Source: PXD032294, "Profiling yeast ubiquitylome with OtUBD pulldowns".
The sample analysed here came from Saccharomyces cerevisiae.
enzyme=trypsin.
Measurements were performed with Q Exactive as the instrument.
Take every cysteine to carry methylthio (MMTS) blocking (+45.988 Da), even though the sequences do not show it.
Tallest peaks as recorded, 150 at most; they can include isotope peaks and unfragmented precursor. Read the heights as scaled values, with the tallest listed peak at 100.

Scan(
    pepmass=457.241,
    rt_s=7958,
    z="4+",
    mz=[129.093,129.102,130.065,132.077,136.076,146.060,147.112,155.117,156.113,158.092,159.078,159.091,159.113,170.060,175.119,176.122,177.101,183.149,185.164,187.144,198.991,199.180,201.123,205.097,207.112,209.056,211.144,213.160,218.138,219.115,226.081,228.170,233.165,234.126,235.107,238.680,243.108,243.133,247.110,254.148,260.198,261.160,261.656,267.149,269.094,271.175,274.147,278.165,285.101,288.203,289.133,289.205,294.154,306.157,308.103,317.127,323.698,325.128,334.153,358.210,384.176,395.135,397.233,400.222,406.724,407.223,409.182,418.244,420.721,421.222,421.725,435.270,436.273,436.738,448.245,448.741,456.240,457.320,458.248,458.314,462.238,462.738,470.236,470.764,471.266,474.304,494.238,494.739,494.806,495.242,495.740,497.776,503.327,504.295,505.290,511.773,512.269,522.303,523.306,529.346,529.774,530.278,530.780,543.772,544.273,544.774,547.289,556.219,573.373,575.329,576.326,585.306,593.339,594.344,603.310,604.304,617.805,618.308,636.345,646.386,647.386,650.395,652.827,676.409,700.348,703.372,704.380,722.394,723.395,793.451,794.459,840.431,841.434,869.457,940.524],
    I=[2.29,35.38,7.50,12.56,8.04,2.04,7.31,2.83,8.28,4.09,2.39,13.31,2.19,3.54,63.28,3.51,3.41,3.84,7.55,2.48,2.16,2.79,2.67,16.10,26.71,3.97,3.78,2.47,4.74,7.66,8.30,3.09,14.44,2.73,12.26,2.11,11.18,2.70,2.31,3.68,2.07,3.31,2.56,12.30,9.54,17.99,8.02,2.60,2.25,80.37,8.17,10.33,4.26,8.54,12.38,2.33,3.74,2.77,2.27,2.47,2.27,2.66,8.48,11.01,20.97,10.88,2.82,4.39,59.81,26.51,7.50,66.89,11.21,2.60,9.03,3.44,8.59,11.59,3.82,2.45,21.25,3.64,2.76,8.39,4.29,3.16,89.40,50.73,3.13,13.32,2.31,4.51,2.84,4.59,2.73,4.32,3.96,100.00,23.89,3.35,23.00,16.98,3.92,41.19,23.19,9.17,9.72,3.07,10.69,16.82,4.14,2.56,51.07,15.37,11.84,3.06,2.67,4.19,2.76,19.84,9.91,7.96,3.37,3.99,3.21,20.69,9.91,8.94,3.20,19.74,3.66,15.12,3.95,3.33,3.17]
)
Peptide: FGVKN[Deamidated]GVHM[Oxidation]VFASFIR (fairly confident)
PTMs: deamidation on N5 and oxidation on M9
Chemical formula: C85H128N22O21S
Theoretical neutral mass: 1824.9345 Da
Intensity explained: 65%
Cleavages seen: 12 of 15
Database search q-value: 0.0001
Protein's organism: Saccharomyces cerevisiae
Neutral mass: 1824.935 Da
Fragment assignments:
ion	m/z
y4	522.303
b9^2	494.238
y2	288.203
y3	435.270
y1	175.119
b8^2	420.721
y5	593.339
b9^2 iso1	494.739
b10^2	543.772
int SF-CO	207.112
b8^2 iso1	421.222
y4 iso1	523.306
b10^2 iso1	544.273
b7	703.372
y2-NH3	271.175
y5-H2O	575.329
b2	205.097
y5 iso1	594.344
b8	840.431
int FI-CO	233.165
b9^2 iso2	495.242
int SF	235.107
y10-NH3^2	603.310
y3 iso1	436.273
y2 iso1	289.205
b7 iso1	704.380
b5	547.289
b10^2 iso2	544.774
y6-H2O	722.394
b5^2	274.147
int M[Oxidation]V-CO	219.115
b8^2 iso2	421.725
y3^2	218.138
y4-H2O	504.295
y3-NH3	418.244
int GVH	294.154
y1-NH3	158.092
b8 iso1	841.434
y1 iso1	176.122
a2	177.101
b12^2	652.827
int FI	261.160
y6-H2O iso1	723.395
int VK	228.170
b6	604.304
int N[Deamidated]GVH	409.182
y4^2	261.656
int AS	159.078
int M[Oxidation]V	247.110
b9^2 iso3	495.740
int HM[Oxidation]	285.101